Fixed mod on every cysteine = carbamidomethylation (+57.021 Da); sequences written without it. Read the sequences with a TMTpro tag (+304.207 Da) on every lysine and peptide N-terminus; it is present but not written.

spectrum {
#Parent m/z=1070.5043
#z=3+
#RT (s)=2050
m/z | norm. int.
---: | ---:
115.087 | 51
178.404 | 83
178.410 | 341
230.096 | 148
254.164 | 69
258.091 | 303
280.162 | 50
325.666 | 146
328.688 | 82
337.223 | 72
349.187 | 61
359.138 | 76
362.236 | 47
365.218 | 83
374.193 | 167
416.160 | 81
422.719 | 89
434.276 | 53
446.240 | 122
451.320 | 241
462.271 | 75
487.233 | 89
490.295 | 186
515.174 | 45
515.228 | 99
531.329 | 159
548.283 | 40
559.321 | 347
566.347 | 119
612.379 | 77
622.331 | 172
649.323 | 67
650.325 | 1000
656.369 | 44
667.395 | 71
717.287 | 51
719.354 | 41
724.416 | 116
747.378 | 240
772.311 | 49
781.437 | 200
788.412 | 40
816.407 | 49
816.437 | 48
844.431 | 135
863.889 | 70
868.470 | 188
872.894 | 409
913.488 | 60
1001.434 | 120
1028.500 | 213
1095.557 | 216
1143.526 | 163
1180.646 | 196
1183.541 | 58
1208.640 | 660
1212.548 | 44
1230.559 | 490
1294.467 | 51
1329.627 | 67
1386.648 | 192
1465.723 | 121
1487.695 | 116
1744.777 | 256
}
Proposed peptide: GQCPPPPGLPCPCTGVSDCSGGTDK
Est. probability: 99%
Next best: none
PTMs: only the fixed ones
Calculated mass: 3208.4907 Da
Explained intensity: 79%
Bonds covered: 20 of 24
From protein: CD320 antigen (CD320, Q9NPF0)
Protein's organism: Homo sapiens
Measured neutral mass: 3208.491 Da
Matched peaks:
* 230.096 = internal CP-CO
* 258.091 = internal CP
* 349.187 = internal PPPG
* 359.138 = internal PCT
* 362.236 = b1
* 365.218 = internal PPGL
* 416.160 = internal PCTG
* 446.240 = internal PPPPG
* 451.320 = y1
* 462.271 = internal PPPGL
* 490.295 = b2
* 515.174 = internal PCPC
* 515.228 = internal PCTGV
* 559.321 = internal PPPPGL
* 566.347 = y2
* 622.331 = a3
* 650.325 = b3
* 667.395 = y3
* 724.416 = y4
* 747.378 = b4
* 781.437 = y5
* 816.437 = a5
* 844.431 = b5
* 863.889 = y14-H2O++
* 868.470 = y6
* 872.894 = y14++
* 1001.434 = y16++
* 1028.500 = y7
* 1095.557 = b8
* 1143.526 = y8
* 1180.646 = a9
* 1183.541 = y20++
* 1208.640 = b9
* 1212.548 = y9-H2O
* 1230.559 = y9
* 1329.627 = y10
* 1386.648 = y11
* 1465.723 = b11
* 1487.695 = y12
* 1744.777 = y14

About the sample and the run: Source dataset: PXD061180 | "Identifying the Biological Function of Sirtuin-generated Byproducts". The sample under study is from Homo sapiens. Sample conditions: strain: HCT116; material: cell lysate; extract: soluble fraction after 48-58 °C heat gradient; multiplexed treatments: water control, O-acetyl-ADP-ribose, ADP-ribose, nicotinamide, NAD, AMP (1 mM each). The proteins were cleaved with trypsin. Which instrument and fragmentation? Orbitrap Fusion Lumos and HCD.